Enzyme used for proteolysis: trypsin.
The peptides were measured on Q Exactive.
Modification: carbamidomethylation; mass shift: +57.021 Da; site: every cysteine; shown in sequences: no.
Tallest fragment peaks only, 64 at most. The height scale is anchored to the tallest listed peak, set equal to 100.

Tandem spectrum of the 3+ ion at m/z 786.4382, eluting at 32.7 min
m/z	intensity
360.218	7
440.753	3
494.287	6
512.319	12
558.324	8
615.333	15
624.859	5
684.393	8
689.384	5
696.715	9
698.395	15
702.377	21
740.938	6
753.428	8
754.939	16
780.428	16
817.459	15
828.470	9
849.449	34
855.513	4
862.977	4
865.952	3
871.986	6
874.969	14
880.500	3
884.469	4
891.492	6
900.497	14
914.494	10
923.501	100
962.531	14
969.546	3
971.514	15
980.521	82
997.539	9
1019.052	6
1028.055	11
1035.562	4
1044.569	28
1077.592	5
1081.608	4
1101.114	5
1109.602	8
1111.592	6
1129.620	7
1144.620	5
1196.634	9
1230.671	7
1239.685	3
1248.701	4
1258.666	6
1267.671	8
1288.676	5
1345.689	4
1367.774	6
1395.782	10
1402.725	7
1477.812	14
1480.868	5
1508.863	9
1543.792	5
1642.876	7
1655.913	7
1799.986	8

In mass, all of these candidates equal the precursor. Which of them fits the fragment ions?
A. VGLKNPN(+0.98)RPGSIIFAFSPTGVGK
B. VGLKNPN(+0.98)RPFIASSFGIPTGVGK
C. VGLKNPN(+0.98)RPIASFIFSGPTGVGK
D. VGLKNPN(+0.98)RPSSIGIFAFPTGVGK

Final answer: C, VGLKNPN(+0.98)RPIASFIFSGPTGVGK. Matching the b and y ions to the spectrum gives 17 for A, 20 for B, 31 for C and 17 for D.

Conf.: 0.99
Peaks accounted for:
- b8 2+, 440.753
- b5, 512.319
- y6, 558.324
- b12 2+, 624.859
- b13-H2O 2+, 689.384
- y20 3+, 696.715
- b13 2+, 698.395
- y8, 702.377
- b14 2+, 754.939
- prec-H2O 3+, 780.428
- y16 2+, 817.459
- b15 2+, 828.470
- y9, 849.449
- b16-H2O 2+, 862.977
- b16 2+, 871.986
- y17 2+, 874.969
- b8, 880.500
- b17-H2O 2+, 891.492
- b17 2+, 900.497
- y18-H2O 2+, 914.494
- y18 2+, 923.501
- y10, 962.531
- y19-H2O 2+, 971.514
- y19 2+, 980.521
- b20-H2O 2+, 1019.052
- b20 2+, 1028.055
- y20-H2O 2+, 1035.562
- y20 2+, 1044.569
- b21 2+, 1077.592
- y21 2+, 1101.114
- y11, 1109.602
- y22 2+, 1129.620
- y12, 1196.634
- b12, 1248.701
- y13, 1267.671
- a13, 1367.774
- b13, 1395.782
- y15, 1477.812
- a14, 1480.868
- b14, 1508.863
- b15, 1655.913
- b17, 1799.986